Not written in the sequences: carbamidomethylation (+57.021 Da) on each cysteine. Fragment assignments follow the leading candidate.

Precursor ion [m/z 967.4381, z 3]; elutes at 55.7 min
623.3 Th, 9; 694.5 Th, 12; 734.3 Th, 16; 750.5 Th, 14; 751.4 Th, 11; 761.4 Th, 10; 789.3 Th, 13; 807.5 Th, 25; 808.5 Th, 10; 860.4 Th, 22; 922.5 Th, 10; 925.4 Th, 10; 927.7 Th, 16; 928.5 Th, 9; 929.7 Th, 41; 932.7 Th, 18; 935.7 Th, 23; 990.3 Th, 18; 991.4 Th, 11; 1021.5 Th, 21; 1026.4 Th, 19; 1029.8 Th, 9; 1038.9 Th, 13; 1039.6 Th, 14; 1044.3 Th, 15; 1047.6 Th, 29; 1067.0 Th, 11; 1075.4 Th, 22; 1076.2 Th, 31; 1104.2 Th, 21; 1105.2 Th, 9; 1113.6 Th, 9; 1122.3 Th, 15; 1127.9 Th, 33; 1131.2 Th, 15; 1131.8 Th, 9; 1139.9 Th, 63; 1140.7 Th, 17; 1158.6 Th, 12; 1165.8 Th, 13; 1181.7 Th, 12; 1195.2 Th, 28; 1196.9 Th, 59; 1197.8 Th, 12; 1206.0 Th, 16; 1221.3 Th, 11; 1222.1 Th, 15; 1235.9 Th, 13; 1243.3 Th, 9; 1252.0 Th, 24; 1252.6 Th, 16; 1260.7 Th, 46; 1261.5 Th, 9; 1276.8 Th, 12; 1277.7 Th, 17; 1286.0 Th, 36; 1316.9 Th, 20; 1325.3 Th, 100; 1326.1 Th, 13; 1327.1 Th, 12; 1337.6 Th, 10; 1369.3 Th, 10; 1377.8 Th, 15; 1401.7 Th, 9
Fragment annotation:
y5 623.3
y6 694.5
y7 807.5
y9 1021.5
y10 1181.7
y12 1401.7
y15^2 925.4
y20^2 1196.9
y21^2 1260.7
y22^2 1325.3
y23^3 929.7
b12^2 750.5
b14^2 860.4
b18^2 1104.2
b20^2 1221.3
b21^2 1286.0
b23^2 1377.8
y8 or b8 922.5
y16^2 or b16^2 990.3
y19^2 or b19^2 1139.9
Proposed peptide: NHEQLEGNERYEGYCVDLAYEIAK 0.99
Modifications: only the fixed ones; Molecular formula: C125H186N34O44S; Mass error: -5.4 ppm; Matched intensity: 45%; Bond coverage: 14 of 23; Residues whose order the peaks leave open: L5-E9, R10-E12, G13-Y14, V16-D17, I22-A23

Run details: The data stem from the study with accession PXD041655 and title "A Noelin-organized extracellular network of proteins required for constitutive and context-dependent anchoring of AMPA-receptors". Species listed for the study: Mus musculus and Rattus norvegicus. Conditions of this sample: method: Orbitrap Elite, nanoLC-MS/MS, CID top-10, positive; genotype: wild type; treatment: affinity purification with anti-His-tag antibody. Digestion of the proteins employed trypsin. Fragmentation mode: CID. Expect fragment mass errors of up to 0.5 m/z.